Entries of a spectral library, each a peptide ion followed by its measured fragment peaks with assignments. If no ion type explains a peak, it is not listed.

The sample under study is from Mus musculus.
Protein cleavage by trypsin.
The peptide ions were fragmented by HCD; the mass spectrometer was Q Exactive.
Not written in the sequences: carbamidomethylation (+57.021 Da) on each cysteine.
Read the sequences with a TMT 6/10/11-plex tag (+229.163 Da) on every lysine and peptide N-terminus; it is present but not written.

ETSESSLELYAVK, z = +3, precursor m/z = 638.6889
(102.055 16%) <imm. E>
(136.076 61%) <imm. Y>
(173.129 6%) <internal SL-CO>
(201.123 5%) <internal SL>
(207.113 11%) <internal YA-CO>
(215.139 6%) <internal LE-CO>
(225.123 2%) <internal LE-H2O>
(230.170 27%) <tag ion>
(235.108 3%) <internal YA>
(243.134 15%) <internal LE>
(249.160 8%) <internal LY-CO>
(277.155 4%) <internal LY>
(331.218 1%) <a1>
(359.213 5%) <b1>
(359.249 3%) <y1-NH3>
(376.276 100%) <y1>
(442.249 3%) <b2-H2O>
(460.260 11%) <b2>
(475.345 83%) <y2>
(529.284 9%) <b3-H2O>
(546.382 62%) <y3>
(547.296 9%) <b3>
(648.344 5%) <a4>
(658.324 4%) <b4-H2O>
(676.335 21%) <b4>
(709.445 26%) <y4>
(745.356 11%) <b5-H2O>
(763.367 11%) <b5>
(822.403 3%) <a6>
(822.531 4%) <y5>
(832.389 42%) <b6-H2O>
(850.400 29%) <b6>
(945.468 2%) <b7-H2O>
(963.481 8%) <b7>
(1092.528 16%) <b8>
Probability correct: 99%

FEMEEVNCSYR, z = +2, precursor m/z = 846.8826
(102.056 3%) <imm. E>
(112.087 4%) <imm. R-NH3>
(120.081 4%) <imm. F>
(133.043 3%) <imm. C(cam)>
(136.076 18%) <imm. Y>
(158.093 9%) <y1-NH3>
(175.119 26%) <y1>
(223.108 7%) <internal SY-CO>
(230.170 100%) <tag ion>
(241.082 4%) <internal EE-H2O>
(251.103 3%) <internal SY>
(259.093 5%) <internal EE>
(275.081 5%) <internal NC>
(321.156 8%) <y2-NH3>
(338.183 7%) <y2>
(349.244 18%) <a1>
(377.239 20%) <b1>
(425.214 5%) <y3>
(478.287 13%) <a2>
(506.282 38%) <b2>
(568.221 4%) <y4-NH3>
(585.246 3%) <y4>
(609.328 5%) <a3>
(637.322 16%) <b3>
(682.263 5%) <y5-NH3>
(699.288 5%) <y5>
(738.368 5%) <a4>
(766.364 21%) <b4>
(798.357 13%) <y6>
(838.371 3%) <precursor-NH3++>
(838.872 4%) <precursor-NH3++ 13C>
(867.410 6%) <a5>
(895.407 41%) <b5>
(927.401 9%) <y7>
(966.481 4%) <a6>
(994.474 11%) <b6>
(1056.440 4%) <y8>
(1108.520 6%) <b7>
(1187.480 9%) <y9>
(1298.511 3%) <y10-H2O>
(1316.524 8%) <y10>
Probability correct: 99%

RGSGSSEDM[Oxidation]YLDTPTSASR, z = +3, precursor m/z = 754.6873
(112.087 3%) <imm. R-NH3>
(136.076 28%) <imm. Y>
(158.093 5%) <y1-NH3>
(175.119 15%) <y1>
(230.170 16%) <tag ion>
(262.151 3%) <y2>
(309.664 4%) <y6++>
(381.208 4%) <b6++>
(420.219 8%) <y4>
(445.731 10%) <b7++>
(494.238 9%) <b8-H2O++>
(503.243 100%) <b8++>
(521.269 5%) <y5>
(570.318 4%) <b4-NH3>
(576.761 17%) <b9++>
(600.309 5%) <y6-H2O>
(601.296 3%) <y6-NH3>
(618.321 32%) <y6>
(657.350 5%) <b5-NH3>
(658.293 5%) <b10++>
(701.360 4%) <y7-H2O>
(719.367 32%) <y7>
(733.352 4%) <precursor-CH4SO+++>
(744.384 4%) <b6-NH3>
(772.350 3%) <b12++>
(816.385 5%) <y8-H2O>
(834.395 28%) <y8>
(890.453 3%) <b7>
(947.479 10%) <y9>
(988.455 4%) <b8-NH3>
(1005.481 14%) <b8>
(1088.513 5%) <b9-CH4SO>
(1110.538 3%) <y10>
Probability correct: 99%